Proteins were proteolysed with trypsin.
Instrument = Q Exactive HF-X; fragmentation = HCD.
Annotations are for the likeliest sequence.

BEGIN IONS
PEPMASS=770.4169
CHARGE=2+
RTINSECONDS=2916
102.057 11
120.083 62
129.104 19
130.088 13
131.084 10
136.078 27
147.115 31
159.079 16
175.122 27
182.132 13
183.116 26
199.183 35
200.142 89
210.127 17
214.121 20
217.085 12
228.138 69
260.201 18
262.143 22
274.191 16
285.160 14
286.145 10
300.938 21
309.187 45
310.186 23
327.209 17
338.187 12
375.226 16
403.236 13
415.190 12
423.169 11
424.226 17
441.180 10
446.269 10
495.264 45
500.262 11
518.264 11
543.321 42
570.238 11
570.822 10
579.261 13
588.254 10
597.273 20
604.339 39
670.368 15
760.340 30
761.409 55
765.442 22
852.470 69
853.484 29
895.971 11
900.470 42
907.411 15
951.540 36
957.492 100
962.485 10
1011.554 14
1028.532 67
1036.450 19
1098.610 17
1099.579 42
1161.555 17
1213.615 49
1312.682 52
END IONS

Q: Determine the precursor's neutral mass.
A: 1538.819 Da, found by subtracting 1.00728 from the m/z and multiplying the difference by 2.

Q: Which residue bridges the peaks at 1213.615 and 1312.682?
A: A residue mass of 99.068, that of valine (V), matches the observed gap of 99.067.

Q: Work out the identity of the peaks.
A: 175.122 = y1 +R, 274.191 = y2 +V, 403.236 = y3 +E, 518.264 = y4 +D, 900.470 = y7 +PWV, 957.492 = y8 +G, 1028.532 = y9 +A, 1099.579 = y10 +A, 1213.615 = y11 +N, 1312.682 = y12 +V, 228.138 = b2 +QV, 327.209 = b3 +V, 210.127 = b2-H2O, 424.226 = b4-NH3, 495.264 = b5-NH3, 200.142 = a2, 761.409 = precursor-H2O++, 285.160 = VNA internal, 102.057 = Imm-E

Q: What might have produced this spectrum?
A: QVVNAAGPWVDEVR
Est. probability: 0.90

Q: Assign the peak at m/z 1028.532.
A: m/z: 1028.532 | Ion: y9 | Description: the last 9 residues (AGPWVDEVR), charge 1+

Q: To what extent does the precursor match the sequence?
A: Theoretical m/z = 770.3993, thus error = +22.8 ppm.

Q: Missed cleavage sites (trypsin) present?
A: There are none.

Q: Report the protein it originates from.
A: Glycerol-3-phosphate dehydrogenase (glpD, A0A2X0PVG8, Brochothrix thermosphacta), residues 227 to 240 (shared; other genes: 1).